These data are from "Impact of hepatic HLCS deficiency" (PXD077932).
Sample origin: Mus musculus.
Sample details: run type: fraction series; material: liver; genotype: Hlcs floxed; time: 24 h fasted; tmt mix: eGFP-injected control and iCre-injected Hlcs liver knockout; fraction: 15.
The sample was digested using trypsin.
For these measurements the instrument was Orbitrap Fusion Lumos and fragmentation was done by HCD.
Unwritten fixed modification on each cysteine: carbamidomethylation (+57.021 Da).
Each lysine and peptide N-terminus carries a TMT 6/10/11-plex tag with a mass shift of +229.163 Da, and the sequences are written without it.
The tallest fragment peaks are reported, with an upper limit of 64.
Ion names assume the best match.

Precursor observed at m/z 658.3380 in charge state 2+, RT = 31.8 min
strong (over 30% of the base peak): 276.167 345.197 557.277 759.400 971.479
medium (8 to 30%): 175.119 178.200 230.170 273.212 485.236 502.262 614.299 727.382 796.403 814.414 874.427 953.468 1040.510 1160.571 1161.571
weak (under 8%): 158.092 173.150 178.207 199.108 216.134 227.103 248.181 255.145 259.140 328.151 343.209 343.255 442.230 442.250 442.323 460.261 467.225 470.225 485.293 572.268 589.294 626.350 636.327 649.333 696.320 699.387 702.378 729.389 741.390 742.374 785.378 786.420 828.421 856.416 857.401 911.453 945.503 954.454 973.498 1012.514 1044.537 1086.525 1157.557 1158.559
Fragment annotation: 175.119 (y_1), 276.167 (y_2), 502.262 (y_4), 589.294 (y_5), 702.378 (y_6), 759.400 (y_7), 874.427 (y_8), 971.479 (y_9), 345.197 (b_1), 442.250 (b_2), 557.277 (b_3), 614.299 (b_4), 727.382 (b_5), 814.414 (b_6), 1040.510 (b_8), 158.092 (y_1-NH3), 259.140 (y_2-NH3), 485.236 (y_4-NH3), 572.268 (y_5-NH3), 741.390 (y_7-H2O), 742.374 (y_7-NH3), 856.416 (y_8-H2O), 857.401 (y_8-NH3), 953.468 (y_9-H2O), 954.454 (y_9-NH3), 796.403 (b_6-H2O), 699.387 (a_5), 786.420 (a_6), 1012.514 (a_8), 649.333 (p-H2O++), 199.108 (PE-CO internal), 227.103 (PE internal), 328.151 (PET internal), 470.225 (PN(+0.98)GLS internal), 230.170 (tag ion)
Peptide call: DPN(+0.98)GLSPETR
Estimated confidence: high, 99%
Close rivals: none
Mods: deamidation on N3
Theoretical neutral mass: 1314.6618 Da
Cleavages seen: 8 of 9
Protein match: Retinol-binding protein 4 (Rbp4, Q00724)
Taxon: Mus musculus